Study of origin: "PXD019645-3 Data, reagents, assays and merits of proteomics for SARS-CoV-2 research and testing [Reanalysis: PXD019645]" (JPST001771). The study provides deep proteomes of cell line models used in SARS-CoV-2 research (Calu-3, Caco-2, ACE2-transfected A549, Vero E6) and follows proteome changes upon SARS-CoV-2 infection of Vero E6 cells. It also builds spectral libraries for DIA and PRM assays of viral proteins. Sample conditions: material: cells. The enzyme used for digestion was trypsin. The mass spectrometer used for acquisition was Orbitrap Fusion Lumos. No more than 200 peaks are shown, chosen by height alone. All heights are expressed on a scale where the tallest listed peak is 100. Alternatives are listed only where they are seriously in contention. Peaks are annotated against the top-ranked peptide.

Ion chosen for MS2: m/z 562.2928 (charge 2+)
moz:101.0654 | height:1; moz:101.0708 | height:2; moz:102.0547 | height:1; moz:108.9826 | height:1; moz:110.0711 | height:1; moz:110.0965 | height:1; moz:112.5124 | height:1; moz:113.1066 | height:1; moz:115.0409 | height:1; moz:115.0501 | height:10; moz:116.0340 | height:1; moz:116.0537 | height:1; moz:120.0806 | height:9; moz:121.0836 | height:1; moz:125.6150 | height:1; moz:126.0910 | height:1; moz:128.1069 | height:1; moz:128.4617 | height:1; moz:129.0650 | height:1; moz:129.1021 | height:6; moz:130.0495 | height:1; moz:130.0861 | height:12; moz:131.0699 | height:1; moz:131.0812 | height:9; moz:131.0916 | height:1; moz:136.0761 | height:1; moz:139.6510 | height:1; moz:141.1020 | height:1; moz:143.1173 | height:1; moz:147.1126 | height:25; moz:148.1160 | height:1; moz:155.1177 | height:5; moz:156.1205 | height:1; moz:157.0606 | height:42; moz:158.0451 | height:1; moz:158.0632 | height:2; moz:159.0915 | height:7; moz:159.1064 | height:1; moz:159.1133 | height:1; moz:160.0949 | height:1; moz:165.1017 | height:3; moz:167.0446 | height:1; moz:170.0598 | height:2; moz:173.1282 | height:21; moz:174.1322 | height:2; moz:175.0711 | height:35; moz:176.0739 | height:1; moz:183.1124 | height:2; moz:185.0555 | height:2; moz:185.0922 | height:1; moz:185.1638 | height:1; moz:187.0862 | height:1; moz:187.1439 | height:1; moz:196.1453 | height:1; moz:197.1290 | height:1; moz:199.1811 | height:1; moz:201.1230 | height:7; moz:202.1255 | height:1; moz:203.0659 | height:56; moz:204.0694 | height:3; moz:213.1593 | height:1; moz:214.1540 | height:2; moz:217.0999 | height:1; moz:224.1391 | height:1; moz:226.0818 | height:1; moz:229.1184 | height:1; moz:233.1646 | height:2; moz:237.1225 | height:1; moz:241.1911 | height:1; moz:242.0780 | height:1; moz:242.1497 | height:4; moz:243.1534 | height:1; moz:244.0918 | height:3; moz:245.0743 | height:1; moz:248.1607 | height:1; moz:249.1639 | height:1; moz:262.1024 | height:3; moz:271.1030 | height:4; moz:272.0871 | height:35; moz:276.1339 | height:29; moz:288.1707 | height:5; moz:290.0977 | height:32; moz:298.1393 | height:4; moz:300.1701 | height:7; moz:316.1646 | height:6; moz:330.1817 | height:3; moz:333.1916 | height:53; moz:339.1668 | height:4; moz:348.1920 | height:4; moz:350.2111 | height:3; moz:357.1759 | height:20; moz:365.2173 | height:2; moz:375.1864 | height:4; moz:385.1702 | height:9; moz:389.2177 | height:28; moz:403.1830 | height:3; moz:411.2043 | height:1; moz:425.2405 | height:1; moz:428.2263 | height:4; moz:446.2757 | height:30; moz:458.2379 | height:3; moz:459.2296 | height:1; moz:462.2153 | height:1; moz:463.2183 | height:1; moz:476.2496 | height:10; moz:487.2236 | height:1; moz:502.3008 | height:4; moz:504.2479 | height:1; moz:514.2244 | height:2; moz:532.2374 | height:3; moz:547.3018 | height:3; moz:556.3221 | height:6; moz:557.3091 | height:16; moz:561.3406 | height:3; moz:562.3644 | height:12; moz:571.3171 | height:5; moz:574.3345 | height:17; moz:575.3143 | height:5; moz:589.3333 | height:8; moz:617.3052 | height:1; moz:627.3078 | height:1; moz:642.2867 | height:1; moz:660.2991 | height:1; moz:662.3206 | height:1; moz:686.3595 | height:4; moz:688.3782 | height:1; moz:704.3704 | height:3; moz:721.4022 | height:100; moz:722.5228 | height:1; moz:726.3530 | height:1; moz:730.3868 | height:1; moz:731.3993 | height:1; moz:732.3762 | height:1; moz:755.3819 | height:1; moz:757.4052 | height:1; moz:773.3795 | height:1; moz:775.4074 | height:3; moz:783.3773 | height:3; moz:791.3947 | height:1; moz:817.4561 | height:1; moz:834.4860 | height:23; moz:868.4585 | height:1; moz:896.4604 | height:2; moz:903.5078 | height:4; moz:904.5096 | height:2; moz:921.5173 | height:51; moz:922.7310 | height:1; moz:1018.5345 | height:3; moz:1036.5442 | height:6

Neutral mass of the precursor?
Computed: 1122.571 Da. Method: (m/z − 1.00728) × 2.

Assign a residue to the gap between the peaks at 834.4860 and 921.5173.
The peaks are 87.0313 apart, matching serine (S) with residue mass 87.0320.

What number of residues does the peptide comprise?
9 residues long.

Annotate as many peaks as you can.
mz,ion
147.1126,y1
333.1916,y2
446.2757,y3
574.3345,y4
721.4022,y5
834.4860,y6
921.5173,y7
1036.5442,y8
203.0659,b2
290.0977,b3
403.1830,b4
791.3947,b7
129.1021,y1-H2O
130.0861,y1-NH3
316.1646,y2-NH3
556.3221,y4-H2O
557.3091,y4-NH3
704.3704,y5-NH3
817.4561,y6-NH3
903.5078,y7-H2O
1018.5345,y8-H2O
185.0555,b2-H2O
272.0871,b3-H2O
385.1702,b4-H2O
532.2374,b5-H2O
660.2991,b6-H2O
773.3795,b7-H2O
175.0711,a2
262.1024,a3
375.1864,a4
173.1282,int(SL-CO)
183.1124,int(SL-H2O)
201.1230,int(SL)
214.1540,int(QL-CO)
242.1497,int(QL)
276.1339,int(FQ)
300.1701,int(LW)
330.1817,int(SLF-H2O)
348.1920,int(SLF)
389.2177,int(LFQ)
428.2263,int(QLW)
463.2183,int(DSLF)
476.2496,int(SLFQ)
502.3008,int(LFQL)
101.0708,imm(Q)
120.0806,imm(F)
159.0915,imm(W)
121.0836,imm(F) iso1
148.1160,y1 iso1
160.0949,imm(W) iso1
174.1322,int(SL-CO) iso1
176.0739,a2 iso1
202.1255,int(SL) iso1
204.0694,b2 iso1
243.1534,int(QL) iso1
904.5096,y7-H2O iso1

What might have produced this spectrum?
SDSLFQLWK
ID confidence: almost certain
Other possibilities: nothing close

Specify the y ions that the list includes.
y1, y2, y3, y4, y5, y6, y7 and y8.

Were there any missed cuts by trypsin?
It has none.

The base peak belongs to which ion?
The ion y5 accounts for m/z 721.4022: the last 5 residues (FQLWK), charge 1+.